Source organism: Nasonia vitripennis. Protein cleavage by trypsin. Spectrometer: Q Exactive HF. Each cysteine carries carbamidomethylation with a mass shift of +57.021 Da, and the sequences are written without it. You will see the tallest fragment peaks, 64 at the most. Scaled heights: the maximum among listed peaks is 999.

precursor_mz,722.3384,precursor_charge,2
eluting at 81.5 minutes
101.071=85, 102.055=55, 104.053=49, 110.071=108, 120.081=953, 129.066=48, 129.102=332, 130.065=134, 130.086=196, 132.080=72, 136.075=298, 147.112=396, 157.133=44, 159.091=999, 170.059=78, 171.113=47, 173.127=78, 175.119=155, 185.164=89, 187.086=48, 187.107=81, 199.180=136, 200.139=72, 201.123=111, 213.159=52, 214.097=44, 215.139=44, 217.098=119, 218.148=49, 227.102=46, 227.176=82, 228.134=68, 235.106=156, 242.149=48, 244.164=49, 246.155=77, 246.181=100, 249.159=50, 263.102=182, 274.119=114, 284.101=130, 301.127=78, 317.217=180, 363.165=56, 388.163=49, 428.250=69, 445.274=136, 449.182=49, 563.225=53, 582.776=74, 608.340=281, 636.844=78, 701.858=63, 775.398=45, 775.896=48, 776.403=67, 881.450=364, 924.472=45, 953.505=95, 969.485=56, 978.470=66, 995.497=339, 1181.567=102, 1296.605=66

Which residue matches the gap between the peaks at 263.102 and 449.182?
It works out to 186.080, which fits tryptophan (W) (residue mass 186.079).

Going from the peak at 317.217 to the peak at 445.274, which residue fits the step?
Between the peaks lies a gap of 128.057, matching glutamine (Q), for which the residue mass is 128.059.

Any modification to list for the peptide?
Nope.

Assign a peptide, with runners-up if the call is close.
FDWNCLYQAVK (high, 99%)

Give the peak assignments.
147.112,y1
246.181,y2
317.217,y3
445.274,y4
608.340,y5
881.450,y7
995.497,y8
1181.567,y9
1296.605,y10
263.102,b2
449.182,b3
563.225,b4
129.102,y1-H2O
130.086,y1-NH3
428.250,y4-NH3
978.470,y8-NH3
582.776,y9-NH3^2
235.106,a2
171.113,int(AV)
274.119,int(CL)
301.127,int(WN)
363.165,int(YQA)
388.163,int(NCL)
101.071,immonium Q
120.081,immonium F
136.075,immonium Y
159.091,immonium W

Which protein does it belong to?
Vitellogenin domain-containing protein (A0A7M7G7H4), residues 1243 to 1253; number of other genes with the same peptide: 1.

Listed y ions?
y1, y2, y3, y4, y5, y7, y8, y9 and y10.

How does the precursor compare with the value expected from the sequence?
Calculated m/z: 722.3399; error: -2.1 ppm.